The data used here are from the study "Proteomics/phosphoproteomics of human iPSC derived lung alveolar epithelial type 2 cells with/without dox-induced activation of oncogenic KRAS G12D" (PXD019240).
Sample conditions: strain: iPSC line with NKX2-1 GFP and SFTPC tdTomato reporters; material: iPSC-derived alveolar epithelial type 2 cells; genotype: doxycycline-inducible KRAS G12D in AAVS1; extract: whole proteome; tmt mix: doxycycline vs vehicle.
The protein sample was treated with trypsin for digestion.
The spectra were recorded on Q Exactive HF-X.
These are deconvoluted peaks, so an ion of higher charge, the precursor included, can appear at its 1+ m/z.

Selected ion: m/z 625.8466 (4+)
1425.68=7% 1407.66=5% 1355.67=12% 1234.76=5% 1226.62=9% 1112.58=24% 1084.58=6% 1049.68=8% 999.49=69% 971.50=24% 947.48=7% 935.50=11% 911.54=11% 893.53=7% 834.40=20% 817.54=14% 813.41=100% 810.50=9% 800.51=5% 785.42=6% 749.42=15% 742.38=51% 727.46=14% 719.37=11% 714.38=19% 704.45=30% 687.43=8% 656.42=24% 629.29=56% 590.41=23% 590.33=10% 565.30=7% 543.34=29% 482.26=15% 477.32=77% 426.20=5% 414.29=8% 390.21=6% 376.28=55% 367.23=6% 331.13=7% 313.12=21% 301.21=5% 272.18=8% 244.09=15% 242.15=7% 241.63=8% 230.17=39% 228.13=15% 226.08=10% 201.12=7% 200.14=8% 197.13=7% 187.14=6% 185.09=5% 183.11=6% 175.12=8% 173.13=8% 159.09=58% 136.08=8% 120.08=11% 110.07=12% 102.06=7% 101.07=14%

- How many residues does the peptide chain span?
  Peptide length = 17 residues.

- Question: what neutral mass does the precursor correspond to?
  Mass (neutral) 2499.357 Da, computed as (m/z − 1.00728) × 4.

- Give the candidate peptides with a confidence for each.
  [TMT6plex]-HDM[Oxidation]LAWINESLQLNLTK[TMT6plex]
Posterior probability: 99%

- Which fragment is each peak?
  y1+ at 376.28, y2+ at 477.32, y3+ at 590.41, y4+ at 704.45, y5+ at 817.54, b1+ at 367.23, b2+ at 482.26, b2++ at 241.63, b3+ at 629.29, b4+ at 742.38, b5+ at 813.41, b6+ at 999.49, b7+ at 1112.58, b8+ at 1226.62, b9+ at 1355.67, y4-NH3+ at 687.43, y5-NH3+ at 800.51, b3-CH4SO+ at 565.30, b5-CH4SO+ at 749.42, b6-CH4SO+ at 935.50, b14-NH3++ at 947.48, a4+ at 714.38, a5+ at 785.42, a6+ at 971.50, a7+ at 1084.58, SL-CO internal at 173.13, SL-H2O internal at 183.11, IN-CO internal at 200.14, SL internal at 201.12, NE-H2O internal at 226.08, IN internal at 228.13, LQ internal at 242.15, NE internal at 244.09, NES-H2O internal at 313.12, NES internal at 331.13, Q immonium at 101.07, E immonium at 102.06, H immonium at 110.07, W immonium at 159.09, cleaved tag at 230.17

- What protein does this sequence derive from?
  Microtubule-associated protein RP/EB family member 1 (MAPRE1, Q15691), residues 18 to 34.